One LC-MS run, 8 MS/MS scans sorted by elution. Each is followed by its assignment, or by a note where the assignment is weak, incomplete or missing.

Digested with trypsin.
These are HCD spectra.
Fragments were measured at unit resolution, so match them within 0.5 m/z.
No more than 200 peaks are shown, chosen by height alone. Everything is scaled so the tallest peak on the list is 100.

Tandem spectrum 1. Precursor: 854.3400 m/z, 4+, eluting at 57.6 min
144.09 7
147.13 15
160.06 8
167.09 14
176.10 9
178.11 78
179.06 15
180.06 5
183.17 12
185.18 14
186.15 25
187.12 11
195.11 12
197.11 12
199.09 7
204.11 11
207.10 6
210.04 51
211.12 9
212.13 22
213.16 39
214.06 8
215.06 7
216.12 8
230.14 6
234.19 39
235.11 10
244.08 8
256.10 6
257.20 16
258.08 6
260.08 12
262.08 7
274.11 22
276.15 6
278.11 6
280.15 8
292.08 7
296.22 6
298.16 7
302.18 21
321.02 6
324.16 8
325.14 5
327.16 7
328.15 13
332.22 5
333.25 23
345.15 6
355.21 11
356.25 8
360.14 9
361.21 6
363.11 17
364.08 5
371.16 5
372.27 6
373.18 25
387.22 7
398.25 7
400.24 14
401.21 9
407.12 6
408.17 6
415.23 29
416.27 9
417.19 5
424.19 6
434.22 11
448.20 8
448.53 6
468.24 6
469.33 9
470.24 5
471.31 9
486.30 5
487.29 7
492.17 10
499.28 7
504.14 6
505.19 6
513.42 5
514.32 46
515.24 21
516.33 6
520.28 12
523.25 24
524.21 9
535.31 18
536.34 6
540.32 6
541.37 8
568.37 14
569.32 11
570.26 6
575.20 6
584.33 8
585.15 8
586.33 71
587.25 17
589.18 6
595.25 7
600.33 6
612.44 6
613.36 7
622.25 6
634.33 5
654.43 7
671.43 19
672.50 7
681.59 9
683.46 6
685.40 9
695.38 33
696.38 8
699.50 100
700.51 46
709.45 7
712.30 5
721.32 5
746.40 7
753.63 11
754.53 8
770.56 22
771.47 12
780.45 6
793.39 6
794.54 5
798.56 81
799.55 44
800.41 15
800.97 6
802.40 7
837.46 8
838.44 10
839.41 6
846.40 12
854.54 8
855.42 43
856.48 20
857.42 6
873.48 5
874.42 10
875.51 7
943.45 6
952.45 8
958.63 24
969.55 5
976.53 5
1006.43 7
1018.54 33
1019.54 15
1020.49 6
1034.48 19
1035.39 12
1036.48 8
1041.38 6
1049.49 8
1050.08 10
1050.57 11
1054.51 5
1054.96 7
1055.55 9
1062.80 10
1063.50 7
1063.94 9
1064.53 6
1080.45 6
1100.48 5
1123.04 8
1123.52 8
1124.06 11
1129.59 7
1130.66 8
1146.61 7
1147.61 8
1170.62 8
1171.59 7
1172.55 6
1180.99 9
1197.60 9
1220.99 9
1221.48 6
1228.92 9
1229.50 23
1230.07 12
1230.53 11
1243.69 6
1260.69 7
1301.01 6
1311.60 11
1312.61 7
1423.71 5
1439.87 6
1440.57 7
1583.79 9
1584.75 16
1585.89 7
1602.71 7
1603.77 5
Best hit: (cam)-KVDADLVC(cam)PDFC(cam)C(cam)GHC(cam)YNQYC(cam)C(cam)SDVSK
Certainty: 0.70
Could also be: none close
Neutral mass: 3413.331 Da
Peak assignments: [(699.50, "b6"), (798.56, "b7"), (586.33, "b5"), (700.51, "b6 iso1"), (799.55, "b7 iso1"), (234.19, "y2"), (695.38, "y6"), (1018.54, "y8"), (186.15, "b1"), (958.63, "b8"), (333.25, "y3"), (770.56, "a7"), (671.43, "a6"), (535.31, "y5"), (587.25, "b5 iso1"), (257.20, "a2"), (1019.54, "y8 iso1"), (147.13, "y1"), (400.24, "b3"), (568.37, "b5-H2O"), (1055.55, "b9"), (471.31, "b4"), (1583.79, "y12"), (1049.49, "y16++"), (1123.04, "y17++"), (1170.62, "b10"), (696.38, "y6 iso1"), (1146.61, "y9"), (1440.57, "b22++"), (1171.59, "b10 iso1"), (536.34, "y5 iso1"), (372.27, "a3"), (1423.71, "y11"), (969.55, "y15++")]

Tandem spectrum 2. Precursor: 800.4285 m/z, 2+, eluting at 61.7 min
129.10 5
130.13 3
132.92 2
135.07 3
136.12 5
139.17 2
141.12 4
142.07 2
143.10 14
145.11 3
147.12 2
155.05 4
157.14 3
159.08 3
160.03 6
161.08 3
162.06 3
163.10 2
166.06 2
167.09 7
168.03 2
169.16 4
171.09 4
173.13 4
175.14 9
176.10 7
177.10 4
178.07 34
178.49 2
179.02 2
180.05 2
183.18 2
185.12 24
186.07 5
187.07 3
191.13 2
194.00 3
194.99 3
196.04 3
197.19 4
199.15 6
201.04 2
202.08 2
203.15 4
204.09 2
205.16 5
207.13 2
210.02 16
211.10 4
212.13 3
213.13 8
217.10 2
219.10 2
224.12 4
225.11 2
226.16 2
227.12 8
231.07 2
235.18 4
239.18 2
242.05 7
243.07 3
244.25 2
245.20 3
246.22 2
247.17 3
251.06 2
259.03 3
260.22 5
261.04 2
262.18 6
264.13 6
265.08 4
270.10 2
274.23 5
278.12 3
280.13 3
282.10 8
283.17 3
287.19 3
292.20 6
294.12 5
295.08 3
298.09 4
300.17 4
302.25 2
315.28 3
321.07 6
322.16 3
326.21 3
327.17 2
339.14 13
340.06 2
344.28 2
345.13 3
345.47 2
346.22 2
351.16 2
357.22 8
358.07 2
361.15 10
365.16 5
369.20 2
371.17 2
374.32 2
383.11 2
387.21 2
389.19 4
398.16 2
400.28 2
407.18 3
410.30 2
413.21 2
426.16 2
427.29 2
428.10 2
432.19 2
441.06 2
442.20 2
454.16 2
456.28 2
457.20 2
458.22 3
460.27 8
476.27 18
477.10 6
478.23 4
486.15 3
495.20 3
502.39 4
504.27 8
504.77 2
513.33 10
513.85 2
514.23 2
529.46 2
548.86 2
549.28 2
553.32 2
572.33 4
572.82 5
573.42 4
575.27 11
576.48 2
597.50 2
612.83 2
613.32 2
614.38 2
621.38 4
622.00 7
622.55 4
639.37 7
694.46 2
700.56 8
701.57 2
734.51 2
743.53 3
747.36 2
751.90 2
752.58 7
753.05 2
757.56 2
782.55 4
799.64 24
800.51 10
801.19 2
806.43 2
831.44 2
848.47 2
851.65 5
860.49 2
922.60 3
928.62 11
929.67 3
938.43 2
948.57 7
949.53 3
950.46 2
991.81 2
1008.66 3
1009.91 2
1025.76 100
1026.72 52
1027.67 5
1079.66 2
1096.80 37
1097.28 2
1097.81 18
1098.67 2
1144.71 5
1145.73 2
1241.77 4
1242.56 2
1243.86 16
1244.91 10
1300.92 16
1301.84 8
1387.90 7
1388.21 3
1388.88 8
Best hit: DPSGFAPEVQK(cam)IVR
Certainty: 0.75
Could also be: none close
Neutral mass: 1598.842 Da
Peak assignments: [(1025.76, "y8"), (1026.72, "y8 iso1"), (1096.80, "y9"), (185.12, "a2"), (476.27, "a5"), (1243.86, "y10"), (1300.92, "y11"), (339.14, "b4-H2O"), (575.27, "b6"), (928.62, "y7"), (1244.91, "y10 iso1"), (513.33, "y8++"), (175.14, "y1"), (213.13, "b2"), (357.22, "b4"), (504.27, "b5"), (282.10, "b3-H2O"), (700.56, "y5"), (1301.84, "y11 iso1"), (1387.90, "y12"), (274.23, "y2"), (572.33, "y4"), (300.17, "b3"), (929.67, "y7 iso1"), (387.21, "y3"), (358.07, "b4 iso1"), (701.57, "y5 iso1")]

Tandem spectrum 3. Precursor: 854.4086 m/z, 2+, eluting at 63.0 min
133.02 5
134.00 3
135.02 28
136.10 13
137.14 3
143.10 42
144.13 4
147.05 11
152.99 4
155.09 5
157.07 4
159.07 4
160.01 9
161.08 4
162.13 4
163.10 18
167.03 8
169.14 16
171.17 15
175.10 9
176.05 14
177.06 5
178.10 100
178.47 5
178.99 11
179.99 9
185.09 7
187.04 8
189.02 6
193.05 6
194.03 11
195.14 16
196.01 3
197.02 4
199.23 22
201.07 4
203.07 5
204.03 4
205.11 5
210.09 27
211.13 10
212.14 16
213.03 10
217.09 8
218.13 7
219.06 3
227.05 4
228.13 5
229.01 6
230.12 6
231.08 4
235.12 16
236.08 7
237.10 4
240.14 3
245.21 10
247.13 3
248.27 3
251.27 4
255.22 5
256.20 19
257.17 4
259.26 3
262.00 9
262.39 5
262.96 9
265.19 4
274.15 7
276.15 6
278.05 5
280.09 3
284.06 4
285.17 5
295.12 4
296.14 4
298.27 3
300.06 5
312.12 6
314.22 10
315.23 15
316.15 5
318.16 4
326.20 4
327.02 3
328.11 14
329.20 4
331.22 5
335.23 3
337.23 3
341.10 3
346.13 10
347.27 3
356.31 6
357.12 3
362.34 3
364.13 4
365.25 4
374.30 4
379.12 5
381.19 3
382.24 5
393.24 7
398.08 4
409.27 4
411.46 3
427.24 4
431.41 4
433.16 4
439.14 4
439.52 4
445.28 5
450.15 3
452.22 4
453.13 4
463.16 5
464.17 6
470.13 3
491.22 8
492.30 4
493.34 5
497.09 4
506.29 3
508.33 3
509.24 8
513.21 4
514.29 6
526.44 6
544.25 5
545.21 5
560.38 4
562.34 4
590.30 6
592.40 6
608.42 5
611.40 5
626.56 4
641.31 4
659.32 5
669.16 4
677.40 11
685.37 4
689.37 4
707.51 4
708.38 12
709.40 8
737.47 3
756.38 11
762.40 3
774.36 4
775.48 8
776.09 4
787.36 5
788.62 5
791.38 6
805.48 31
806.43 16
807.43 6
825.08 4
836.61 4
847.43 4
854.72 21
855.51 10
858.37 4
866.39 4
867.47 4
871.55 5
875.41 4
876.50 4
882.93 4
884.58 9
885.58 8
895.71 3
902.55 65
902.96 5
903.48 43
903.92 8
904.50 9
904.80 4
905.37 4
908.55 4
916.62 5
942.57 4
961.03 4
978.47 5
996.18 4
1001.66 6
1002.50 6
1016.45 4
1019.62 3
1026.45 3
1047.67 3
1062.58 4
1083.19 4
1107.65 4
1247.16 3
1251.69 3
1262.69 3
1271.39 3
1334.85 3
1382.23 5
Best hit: VVDETYVPPPFSDDK
Certainty: 0.99
Could also be: none close
Formula: C78H114N16O27 | Neutral mass: 1706.803 Da
Peak assignments: [(902.55, "y8"), (805.48, "y7"), (199.23, "b2"), (171.17, "a2"), (136.10, "imm(Y)"), (708.38, "y6"), (147.05, "y1"), (245.21, "y2-NH3"), (314.22, "b3"), (464.17, "y4"), (544.25, "b5"), (611.40, "y5"), (689.37, "b6-H2O")]

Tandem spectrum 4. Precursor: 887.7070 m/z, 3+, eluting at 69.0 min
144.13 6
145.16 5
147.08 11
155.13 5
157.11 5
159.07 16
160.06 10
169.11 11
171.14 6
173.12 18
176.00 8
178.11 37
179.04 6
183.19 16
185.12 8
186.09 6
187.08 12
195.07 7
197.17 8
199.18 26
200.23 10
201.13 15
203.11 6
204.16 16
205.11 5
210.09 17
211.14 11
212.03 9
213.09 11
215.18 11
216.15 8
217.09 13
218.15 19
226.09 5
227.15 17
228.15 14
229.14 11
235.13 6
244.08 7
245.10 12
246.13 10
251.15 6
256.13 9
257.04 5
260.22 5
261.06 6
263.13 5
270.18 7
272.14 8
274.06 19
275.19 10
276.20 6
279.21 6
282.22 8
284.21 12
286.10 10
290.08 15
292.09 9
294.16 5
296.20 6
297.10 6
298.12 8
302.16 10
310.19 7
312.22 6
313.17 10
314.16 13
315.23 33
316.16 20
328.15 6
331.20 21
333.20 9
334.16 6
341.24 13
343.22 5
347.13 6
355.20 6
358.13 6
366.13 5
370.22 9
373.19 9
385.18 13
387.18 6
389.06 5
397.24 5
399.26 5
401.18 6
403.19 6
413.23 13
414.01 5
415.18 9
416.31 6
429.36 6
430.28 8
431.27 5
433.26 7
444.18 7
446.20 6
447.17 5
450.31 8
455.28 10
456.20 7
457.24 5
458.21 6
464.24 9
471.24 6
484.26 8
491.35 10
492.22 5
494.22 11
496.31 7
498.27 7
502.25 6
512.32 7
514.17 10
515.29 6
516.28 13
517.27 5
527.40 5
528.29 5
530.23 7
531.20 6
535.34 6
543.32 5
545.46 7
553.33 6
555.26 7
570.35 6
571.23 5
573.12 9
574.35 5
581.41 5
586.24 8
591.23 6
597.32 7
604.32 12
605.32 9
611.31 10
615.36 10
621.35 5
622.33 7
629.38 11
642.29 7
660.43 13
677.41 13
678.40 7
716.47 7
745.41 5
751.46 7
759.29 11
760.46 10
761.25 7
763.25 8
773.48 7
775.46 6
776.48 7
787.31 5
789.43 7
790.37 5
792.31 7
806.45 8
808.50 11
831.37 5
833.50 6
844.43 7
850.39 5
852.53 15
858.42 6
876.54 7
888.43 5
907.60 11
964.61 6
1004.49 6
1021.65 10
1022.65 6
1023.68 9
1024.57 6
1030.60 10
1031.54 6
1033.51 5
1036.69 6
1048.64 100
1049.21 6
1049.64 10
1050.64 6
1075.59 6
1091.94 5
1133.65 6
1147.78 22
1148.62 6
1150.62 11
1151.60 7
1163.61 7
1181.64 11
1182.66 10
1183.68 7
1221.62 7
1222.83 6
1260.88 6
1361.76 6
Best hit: WSGFSDGAIEC(cam)ETAENTEE(cam)C(cam)IAK
Certainty: 0.70
Could also be: none close
Neutral mass: 2660.099 Da
Peak assignments: [(1048.64, "y18++"), (331.20, "y3 or b3"), (218.15, "y2"), (274.06, "b2"), (159.07, "imm(W)"), (201.13, "y2-NH3"), (677.41, "y5"), (808.50, "b8"), (907.60, "y7"), (147.08, "y1"), (1150.62, "y9"), (313.17, "b3-H2O or y3-H2O"), (611.31, "y10++"), (491.35, "y4"), (1021.65, "y8"), (256.13, "b2-H2O"), (1151.60, "y9 iso1"), (1221.62, "y10"), (678.40, "y5 iso1"), (1022.65, "y8 iso1")]

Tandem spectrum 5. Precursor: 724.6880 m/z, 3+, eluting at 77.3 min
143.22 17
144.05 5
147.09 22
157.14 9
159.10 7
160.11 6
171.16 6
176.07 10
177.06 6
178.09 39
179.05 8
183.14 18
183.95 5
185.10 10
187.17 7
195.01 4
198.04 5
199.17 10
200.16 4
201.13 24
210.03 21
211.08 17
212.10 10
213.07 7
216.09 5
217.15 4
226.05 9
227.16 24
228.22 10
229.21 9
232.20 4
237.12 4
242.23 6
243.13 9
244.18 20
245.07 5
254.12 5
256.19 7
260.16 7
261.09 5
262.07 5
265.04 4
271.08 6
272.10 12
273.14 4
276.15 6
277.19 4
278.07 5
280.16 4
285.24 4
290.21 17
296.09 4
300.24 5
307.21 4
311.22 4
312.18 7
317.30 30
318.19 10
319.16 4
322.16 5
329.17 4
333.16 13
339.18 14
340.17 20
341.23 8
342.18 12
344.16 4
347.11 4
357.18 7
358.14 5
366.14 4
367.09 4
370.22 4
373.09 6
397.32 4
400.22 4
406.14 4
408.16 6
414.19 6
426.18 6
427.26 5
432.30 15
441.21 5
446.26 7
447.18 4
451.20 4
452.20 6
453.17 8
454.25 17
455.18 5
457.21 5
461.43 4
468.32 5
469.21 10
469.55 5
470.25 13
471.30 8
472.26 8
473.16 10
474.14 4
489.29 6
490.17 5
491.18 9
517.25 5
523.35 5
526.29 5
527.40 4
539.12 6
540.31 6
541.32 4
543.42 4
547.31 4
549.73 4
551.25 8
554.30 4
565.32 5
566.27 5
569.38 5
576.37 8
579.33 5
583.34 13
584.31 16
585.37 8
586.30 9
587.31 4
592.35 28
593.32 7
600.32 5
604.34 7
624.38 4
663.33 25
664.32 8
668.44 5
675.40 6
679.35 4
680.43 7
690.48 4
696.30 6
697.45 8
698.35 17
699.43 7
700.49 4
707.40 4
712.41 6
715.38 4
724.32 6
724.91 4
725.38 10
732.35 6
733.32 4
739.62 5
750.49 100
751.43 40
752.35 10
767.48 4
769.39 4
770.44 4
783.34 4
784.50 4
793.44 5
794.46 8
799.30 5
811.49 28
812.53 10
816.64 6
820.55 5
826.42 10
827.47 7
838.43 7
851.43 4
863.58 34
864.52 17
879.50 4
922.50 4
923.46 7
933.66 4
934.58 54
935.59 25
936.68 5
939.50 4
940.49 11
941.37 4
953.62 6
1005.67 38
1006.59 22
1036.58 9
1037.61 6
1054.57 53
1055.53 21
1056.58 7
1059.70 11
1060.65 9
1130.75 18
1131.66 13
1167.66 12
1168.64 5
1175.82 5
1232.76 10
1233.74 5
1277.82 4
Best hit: EVQDPELEGGLAAISAC(cam)DGLK
Certainty: 0.99
Could also be: none close
Formula: C91H150N24O35S | Neutral mass: 2171.042 Da
Peak assignments: [(750.49, "y7"), (934.58, "y9"), (1054.57, "b10"), (751.43, "y7 iso1"), (1005.67, "y10"), (863.58, "y8"), (317.30, "y3"), (592.35, "y5"), (811.49, "b7"), (935.59, "y9 iso1"), (663.33, "y6"), (201.13, "a2"), (147.09, "y1"), (1006.59, "y10 iso1"), (1055.53, "b10 iso1"), (864.52, "y8 iso1"), (454.25, "b4-H2O"), (698.35, "b6"), (584.31, "b11++"), (432.30, "y4"), (1167.66, "b11"), (940.49, "b8"), (1232.76, "y13"), (812.53, "b7 iso1"), (1036.58, "b10-H2O"), (664.32, "y6 iso1"), (357.18, "b3"), (699.43, "b6 iso1"), (593.32, "y5 iso1"), (1037.61, "b10-H2O iso1"), (1168.64, "b11 iso1"), (569.38, "b5"), (1233.74, "y13 iso1"), (455.18, "b4-H2O iso1"), (941.37, "b8 iso1")]

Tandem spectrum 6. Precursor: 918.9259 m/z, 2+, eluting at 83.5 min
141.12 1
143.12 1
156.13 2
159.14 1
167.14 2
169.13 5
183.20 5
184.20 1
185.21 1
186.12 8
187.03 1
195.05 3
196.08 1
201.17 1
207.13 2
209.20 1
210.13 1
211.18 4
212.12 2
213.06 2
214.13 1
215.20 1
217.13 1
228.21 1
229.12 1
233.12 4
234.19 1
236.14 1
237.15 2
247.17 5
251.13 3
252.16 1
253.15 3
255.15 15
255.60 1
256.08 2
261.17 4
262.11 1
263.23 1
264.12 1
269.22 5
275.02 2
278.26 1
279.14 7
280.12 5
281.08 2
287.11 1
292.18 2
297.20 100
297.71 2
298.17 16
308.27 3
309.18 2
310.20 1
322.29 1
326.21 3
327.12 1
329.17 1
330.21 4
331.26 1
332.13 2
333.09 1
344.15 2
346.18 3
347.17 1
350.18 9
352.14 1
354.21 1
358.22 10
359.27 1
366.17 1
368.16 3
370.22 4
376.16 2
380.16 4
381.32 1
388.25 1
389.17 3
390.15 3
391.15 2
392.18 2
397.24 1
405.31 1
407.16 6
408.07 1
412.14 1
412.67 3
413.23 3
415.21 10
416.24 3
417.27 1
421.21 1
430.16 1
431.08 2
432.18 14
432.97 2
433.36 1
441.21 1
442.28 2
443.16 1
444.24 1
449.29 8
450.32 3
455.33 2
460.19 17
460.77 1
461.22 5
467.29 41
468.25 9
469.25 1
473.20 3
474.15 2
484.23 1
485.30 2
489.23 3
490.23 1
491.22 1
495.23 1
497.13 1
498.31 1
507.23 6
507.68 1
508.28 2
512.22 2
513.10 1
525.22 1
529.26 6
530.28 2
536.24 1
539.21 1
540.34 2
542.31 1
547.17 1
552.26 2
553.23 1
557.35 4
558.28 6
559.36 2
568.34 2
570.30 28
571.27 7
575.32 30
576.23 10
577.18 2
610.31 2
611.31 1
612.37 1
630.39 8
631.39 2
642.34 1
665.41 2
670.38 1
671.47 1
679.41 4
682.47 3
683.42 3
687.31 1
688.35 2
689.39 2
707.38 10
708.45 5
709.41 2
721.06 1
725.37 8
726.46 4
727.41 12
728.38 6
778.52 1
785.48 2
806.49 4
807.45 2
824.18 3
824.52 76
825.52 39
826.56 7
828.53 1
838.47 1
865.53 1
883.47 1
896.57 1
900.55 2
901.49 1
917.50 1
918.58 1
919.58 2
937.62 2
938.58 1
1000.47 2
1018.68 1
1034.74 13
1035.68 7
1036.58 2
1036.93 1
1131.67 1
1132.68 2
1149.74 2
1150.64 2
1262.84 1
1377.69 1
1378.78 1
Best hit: no confident match
Neutral mass: 1835.837 Da

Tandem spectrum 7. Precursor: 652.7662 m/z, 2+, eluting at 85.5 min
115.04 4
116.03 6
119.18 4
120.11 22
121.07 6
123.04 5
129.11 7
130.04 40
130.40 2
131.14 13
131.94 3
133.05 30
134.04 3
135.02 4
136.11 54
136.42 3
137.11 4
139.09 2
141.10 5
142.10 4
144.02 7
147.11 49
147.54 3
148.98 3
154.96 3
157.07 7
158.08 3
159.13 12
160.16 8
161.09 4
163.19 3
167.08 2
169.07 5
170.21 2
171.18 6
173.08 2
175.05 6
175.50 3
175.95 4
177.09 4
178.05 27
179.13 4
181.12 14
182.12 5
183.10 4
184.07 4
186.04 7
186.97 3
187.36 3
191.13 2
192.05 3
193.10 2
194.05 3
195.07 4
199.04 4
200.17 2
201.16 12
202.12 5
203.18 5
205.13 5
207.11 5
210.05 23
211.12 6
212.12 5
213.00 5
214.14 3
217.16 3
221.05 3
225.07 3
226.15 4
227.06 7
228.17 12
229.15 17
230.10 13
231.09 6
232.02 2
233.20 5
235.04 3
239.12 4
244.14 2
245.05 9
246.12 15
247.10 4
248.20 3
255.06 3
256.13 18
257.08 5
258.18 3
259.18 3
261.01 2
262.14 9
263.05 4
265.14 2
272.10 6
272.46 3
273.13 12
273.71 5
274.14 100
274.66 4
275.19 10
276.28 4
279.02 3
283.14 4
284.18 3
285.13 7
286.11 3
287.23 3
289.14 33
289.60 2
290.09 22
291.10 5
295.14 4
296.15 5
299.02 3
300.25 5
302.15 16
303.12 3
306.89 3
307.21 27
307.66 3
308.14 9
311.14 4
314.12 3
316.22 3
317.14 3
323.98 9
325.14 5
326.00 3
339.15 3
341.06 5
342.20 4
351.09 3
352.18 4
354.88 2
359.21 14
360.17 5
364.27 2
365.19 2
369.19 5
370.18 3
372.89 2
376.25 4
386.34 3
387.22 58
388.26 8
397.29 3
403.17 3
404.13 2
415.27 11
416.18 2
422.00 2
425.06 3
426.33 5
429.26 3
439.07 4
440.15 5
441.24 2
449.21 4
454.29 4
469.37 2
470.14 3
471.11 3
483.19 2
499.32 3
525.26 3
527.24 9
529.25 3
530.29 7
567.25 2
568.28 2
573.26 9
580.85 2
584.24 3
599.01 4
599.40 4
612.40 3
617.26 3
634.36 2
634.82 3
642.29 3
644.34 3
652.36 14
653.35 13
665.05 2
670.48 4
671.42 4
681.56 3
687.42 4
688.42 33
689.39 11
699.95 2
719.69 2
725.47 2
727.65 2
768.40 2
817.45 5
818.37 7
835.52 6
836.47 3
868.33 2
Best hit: (cam)-TDIWDFYC(cam)Q
Certainty: 0.75
Could also be: none close
Neutral mass: 1303.518 Da
Peak assignments: [(274.14, "b2"), (387.22, "b3"), (136.11, "imm(Y)"), (147.11, "y1"), (130.04, "y1-NH3"), (688.42, "b5"), (289.14, "y2-H2O"), (307.21, "y2"), (120.11, "imm(F)"), (256.13, "b2-H2O"), (246.12, "a2"), (359.21, "a3"), (689.39, "b5 iso1"), (573.26, "b4"), (388.26, "b3 iso1"), (369.19, "b3-H2O"), (617.26, "y4")]

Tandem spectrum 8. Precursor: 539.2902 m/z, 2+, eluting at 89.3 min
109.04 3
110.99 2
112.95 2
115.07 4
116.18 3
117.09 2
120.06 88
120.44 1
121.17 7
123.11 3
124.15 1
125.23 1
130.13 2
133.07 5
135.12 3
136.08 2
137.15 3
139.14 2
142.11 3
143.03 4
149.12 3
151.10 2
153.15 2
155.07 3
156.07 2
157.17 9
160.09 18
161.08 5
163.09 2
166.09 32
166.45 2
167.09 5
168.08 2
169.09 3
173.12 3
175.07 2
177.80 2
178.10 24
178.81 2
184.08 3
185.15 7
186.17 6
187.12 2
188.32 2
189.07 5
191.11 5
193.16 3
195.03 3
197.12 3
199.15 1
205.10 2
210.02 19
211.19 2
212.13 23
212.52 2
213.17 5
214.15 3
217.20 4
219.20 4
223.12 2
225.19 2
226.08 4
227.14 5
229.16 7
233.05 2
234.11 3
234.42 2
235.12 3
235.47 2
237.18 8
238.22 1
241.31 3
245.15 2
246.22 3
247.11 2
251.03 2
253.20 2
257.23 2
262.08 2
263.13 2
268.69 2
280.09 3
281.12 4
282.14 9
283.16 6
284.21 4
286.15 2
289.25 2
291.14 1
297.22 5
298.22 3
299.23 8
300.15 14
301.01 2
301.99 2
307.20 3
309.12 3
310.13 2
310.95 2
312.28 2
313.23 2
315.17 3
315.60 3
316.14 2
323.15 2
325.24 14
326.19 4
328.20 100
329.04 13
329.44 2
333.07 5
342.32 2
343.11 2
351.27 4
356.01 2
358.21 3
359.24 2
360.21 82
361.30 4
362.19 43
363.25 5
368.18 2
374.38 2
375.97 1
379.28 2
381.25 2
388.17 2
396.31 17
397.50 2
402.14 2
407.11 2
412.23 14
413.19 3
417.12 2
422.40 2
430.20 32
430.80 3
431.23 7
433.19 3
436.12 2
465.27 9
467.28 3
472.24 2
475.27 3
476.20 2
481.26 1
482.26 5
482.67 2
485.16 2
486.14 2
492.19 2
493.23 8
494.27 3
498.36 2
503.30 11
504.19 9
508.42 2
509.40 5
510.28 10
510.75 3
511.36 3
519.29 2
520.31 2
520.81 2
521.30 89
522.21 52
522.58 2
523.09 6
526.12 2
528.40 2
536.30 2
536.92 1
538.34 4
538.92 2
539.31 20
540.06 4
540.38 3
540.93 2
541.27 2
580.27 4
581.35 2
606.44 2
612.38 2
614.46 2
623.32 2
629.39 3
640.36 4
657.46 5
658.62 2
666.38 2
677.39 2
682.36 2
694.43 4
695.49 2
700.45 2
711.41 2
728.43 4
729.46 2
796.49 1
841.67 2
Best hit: IAPNLANFAF
Certainty: 0.80
Could also be: none close
Neutral mass: 1076.566 Da
Peak assignments: [(120.06, "imm(F)"), (166.09, "y1"), (396.31, "b4"), (282.14, "b3"), (157.17, "a2"), (237.18, "y2"), (185.15, "b2"), (509.40, "b5"), (694.43, "b7"), (580.27, "b6"), (397.50, "b4 iso1"), (695.49, "b7 iso1")]